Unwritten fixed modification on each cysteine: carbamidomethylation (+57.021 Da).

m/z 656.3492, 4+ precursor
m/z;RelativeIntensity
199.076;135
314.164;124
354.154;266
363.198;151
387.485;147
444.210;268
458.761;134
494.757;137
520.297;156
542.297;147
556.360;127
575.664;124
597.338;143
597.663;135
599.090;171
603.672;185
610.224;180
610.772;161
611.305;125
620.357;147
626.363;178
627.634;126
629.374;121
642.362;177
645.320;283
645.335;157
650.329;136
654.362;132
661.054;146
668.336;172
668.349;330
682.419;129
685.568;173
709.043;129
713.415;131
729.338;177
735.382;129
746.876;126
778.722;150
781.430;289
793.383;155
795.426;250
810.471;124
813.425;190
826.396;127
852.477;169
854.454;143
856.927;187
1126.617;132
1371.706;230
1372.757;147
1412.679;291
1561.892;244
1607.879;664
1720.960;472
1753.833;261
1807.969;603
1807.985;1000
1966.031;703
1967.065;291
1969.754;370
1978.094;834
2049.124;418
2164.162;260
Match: ETIDDAGLSIEDIDKILIHQANAK (confidence 0.90)
Mods: none; Formula: C113H188N30O41; Precursor error: +4.9 ppm; Share of listed intensity explained: 32%; Bonds covered: 8 of 23; Stretches of unproven order: E1-D4, G7-L8, E11-L17, H19-K24
Fragment annotation:
668.349: y6
781.430: y7 +I
1607.879: y14
1720.960: y15 +I
1807.985: y16 +S
1978.094: y18 +GL
2049.124: y19 +A
2164.162: y20 +D
795.426: y14-H2O(2+)
852.477: y15-NH3(2+)

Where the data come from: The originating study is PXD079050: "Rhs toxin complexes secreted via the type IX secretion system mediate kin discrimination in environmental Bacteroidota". Source organism: Chryseobacterium nematophagum. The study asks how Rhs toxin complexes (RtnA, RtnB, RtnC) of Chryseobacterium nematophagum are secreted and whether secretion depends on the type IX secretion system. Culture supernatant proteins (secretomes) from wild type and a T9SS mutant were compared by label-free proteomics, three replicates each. Conditions of this sample: material: culture supernatant (secreted proteins); time: overnight culture; extract: TCA precipitation. Digestion enzyme: trypsin. Instrument = timsTOF HT.